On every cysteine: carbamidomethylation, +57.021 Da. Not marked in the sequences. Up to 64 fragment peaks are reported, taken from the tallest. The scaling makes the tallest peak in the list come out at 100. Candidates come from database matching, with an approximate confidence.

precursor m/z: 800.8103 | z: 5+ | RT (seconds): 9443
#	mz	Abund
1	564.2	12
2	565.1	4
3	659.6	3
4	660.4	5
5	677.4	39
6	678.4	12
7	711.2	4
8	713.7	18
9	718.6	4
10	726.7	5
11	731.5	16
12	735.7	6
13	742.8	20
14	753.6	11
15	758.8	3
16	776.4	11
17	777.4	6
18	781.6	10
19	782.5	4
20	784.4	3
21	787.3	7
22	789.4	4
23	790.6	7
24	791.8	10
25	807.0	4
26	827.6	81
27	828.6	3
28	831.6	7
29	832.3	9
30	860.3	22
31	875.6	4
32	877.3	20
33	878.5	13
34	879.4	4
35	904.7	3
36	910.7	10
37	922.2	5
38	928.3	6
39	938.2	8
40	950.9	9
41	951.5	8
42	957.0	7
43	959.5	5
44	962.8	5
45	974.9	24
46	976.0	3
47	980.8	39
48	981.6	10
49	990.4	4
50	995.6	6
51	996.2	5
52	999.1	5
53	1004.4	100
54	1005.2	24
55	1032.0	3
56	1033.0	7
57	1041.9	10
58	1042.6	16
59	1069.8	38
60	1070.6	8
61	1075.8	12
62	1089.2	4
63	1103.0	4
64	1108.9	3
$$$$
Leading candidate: SPLPNHVITMLNNFPHNLHPMTQFSAAITVLNSESK [very likely, 90%]
PTMs: none
Formula: C178H279N49O52S2
Error: +0.4 ppm
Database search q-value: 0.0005
Precursor neutral mass: 3999.015 Da
Ion assignments: 564.2: y5, 565.1: y5 iso1, 677.4: y6, 678.4: y6 iso1, 776.4: y7, 777.4: y7 iso1, 877.3: y8, 878.5: y8 iso1, 959.5: b9, 980.8: y18^2 or b26^3, 1004.4: b27^3, 1075.8: b29^3

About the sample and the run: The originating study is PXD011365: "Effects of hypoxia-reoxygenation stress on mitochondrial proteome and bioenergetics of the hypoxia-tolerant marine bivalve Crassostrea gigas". Sampled organism(s): Magallana gigas. Sample details: material: gill mitochondria; extract: phosphoprotein-enriched mitochondrial proteins. enzyme=trypsin. Fragmentation mode: CID. MS2 resolution: low (0.5 m/z tolerance).